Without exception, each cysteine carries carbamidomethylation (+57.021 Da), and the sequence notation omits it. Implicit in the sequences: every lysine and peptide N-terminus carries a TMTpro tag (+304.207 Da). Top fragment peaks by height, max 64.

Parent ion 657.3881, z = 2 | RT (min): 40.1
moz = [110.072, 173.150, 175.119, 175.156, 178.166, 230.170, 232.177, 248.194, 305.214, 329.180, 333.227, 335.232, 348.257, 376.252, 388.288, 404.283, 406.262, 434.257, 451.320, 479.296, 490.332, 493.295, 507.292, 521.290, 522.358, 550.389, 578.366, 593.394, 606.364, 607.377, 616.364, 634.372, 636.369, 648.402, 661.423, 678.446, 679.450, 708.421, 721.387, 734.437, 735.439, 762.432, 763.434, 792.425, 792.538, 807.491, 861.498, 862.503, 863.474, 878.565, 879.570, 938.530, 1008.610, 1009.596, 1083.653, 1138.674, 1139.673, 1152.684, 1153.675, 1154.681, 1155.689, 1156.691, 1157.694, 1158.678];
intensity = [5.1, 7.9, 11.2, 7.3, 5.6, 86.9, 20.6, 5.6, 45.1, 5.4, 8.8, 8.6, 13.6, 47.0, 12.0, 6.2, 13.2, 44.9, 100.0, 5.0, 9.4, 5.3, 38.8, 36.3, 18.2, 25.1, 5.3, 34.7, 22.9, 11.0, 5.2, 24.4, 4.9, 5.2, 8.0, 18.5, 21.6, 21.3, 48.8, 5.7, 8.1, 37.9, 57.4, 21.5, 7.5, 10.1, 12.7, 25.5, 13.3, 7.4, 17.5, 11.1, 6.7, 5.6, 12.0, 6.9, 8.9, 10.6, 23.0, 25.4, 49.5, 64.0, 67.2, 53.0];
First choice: AMVDAAK (confidence 0.99)
Modified residues: only the fixed ones
Chemical formula: C45[13C]14H102N10[15N]4O16S
Calculated monoisotopic mass: 1312.7670 Da
Precursor error: -4.1 ppm
Share of listed intensity explained: 32%
Bond coverage: 6 of 6
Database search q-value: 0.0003
Measured neutral mass: 1312.762 Da
Residues whose order the peaks leave open: none
Fragment matches: y1 451.320, b4 721.387, b1 376.252, intact tag 305.214, b2 507.292, y3 593.394, b3 606.364, b5 792.425, y4 708.421, y2 522.358, a1 348.257, y6 938.530, y5 807.491, a3 578.366, a2 479.296

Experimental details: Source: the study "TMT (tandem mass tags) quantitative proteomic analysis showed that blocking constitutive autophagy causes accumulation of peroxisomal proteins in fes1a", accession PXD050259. The specimen is from Arabidopsis thaliana. The study asks how autophagy contributes to acquired thermotolerance in Arabidopsis lacking the HSP70 co-chaperone FES1a. atg7 and atg7 fes1a seedlings were heat-acclimated, exposed to lethal heat stress and allowed to recover for 24 h, with unstressed seedlings as controls, in three biological replicates. Proteomes were compared by TMT quantitative proteomics. Conditions of this sample: material: seedlings; medium: MS solid medium. Digested with trypsin. Which instrument and fragmentation? Q Exactive HF and HCD.